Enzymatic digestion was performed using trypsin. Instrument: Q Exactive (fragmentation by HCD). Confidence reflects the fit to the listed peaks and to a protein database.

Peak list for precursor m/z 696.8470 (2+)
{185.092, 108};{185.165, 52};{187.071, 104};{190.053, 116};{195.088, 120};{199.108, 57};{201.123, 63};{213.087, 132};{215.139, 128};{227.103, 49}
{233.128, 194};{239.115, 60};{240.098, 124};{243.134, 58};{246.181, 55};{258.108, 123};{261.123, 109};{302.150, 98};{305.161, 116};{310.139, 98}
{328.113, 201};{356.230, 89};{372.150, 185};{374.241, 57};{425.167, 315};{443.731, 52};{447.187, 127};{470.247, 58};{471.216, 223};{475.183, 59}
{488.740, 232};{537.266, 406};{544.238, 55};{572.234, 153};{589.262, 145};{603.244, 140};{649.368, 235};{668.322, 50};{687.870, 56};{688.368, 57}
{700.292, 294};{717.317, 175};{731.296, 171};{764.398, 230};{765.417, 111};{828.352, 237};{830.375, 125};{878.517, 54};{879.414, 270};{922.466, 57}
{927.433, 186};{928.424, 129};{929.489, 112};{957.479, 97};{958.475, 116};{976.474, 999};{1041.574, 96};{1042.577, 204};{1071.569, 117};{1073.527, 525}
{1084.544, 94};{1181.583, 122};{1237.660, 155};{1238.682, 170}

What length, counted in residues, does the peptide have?
Residue count: 12.

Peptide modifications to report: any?
None to report.

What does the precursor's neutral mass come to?
1391.679 Da, calculated as (m/z − 1.00728) × 2.

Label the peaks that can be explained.
y2+ +VK 246.18
y3+ +Q 374.24
y5+ +FQ 649.37
y6+ +D 764.40
y7+ +D 879.41
y8+ +P 976.47
y8++ 488.74
y9+ +P 1073.53
y9++ 537.27
y3-H2O+ 356.23
b3-H2O+ 302.15
PPD internal 310.14
PDD internal 328.11
PPDD internal 425.17
PDDF internal 475.18
PPDDF internal 572.23
PDDFQ internal 603.24
PPDDFQ internal 700.29
PDDFQQ internal 731.30

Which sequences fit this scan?
GVYPPDDFQQVK (99%)

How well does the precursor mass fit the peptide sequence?
Theory gives m/z 696.8433; the error is then +5.2 ppm.

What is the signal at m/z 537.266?
m/z 537.266: y9++, the last 9 residues (PPDDFQQVK), charge 2+.

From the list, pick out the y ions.
y2, y3, y5, y6, y7, y8 and y9.

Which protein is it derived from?
Rev7 (LMXM_25_1670, E9AXP8), residues 33 to 44.